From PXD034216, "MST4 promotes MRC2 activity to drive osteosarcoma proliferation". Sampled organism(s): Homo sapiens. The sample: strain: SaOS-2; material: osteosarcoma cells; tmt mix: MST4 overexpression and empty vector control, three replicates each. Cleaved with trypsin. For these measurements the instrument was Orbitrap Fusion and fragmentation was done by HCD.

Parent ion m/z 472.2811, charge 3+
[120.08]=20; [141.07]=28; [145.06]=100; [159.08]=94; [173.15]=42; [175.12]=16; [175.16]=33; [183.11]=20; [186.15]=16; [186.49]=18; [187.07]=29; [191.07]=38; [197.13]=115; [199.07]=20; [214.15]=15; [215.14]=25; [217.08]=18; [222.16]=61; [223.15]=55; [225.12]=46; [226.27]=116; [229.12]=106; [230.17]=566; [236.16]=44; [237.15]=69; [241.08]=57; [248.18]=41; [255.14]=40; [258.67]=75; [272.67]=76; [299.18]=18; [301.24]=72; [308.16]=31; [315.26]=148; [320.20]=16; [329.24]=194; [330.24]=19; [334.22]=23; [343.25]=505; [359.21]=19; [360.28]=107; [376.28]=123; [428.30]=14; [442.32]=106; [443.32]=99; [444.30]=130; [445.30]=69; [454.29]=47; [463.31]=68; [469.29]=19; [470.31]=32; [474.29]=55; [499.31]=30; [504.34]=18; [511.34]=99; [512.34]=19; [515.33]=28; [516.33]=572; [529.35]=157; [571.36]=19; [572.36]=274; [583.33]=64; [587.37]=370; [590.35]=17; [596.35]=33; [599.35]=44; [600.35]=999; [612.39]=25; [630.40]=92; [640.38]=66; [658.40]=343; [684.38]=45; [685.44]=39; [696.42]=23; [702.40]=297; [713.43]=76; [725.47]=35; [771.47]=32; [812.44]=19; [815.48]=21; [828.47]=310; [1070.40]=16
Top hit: [TMT6plex]-LQELDAAS[Dehydrated]K[TMT6plex] - 85%
Backbone bonds with an ion: 7 of 8
From protein: Clathrin light chain B (CLTB, P09497)
Location: 114-122
Taxon: Homo sapiens
Precursor neutral mass: 1413.821 Da
Peaks accounted for: internal AS[Dehydrated] (141.07); internal DA-CO (159.08); internal DA (187.07); y2-H2O++ (214.15); y2++ (223.15); internal LD (229.12); tag ion (230.17); y3++ (258.67); a1+ (315.26); b1+ (343.25); y1+ (376.28); a2+ (443.32); y2+ (445.30); b2-NH3+ (454.29); y3-NH3+ (499.31); y3+ (516.33); a3+ (572.36); b3-NH3+ (583.33); y4+ (587.37); b3+ (600.35); y5-H2O+ (684.38); a4+ (685.44); b4-NH3+ (696.42); y5+ (702.40); b4+ (713.43); y6+ (815.48); b5+ (828.47)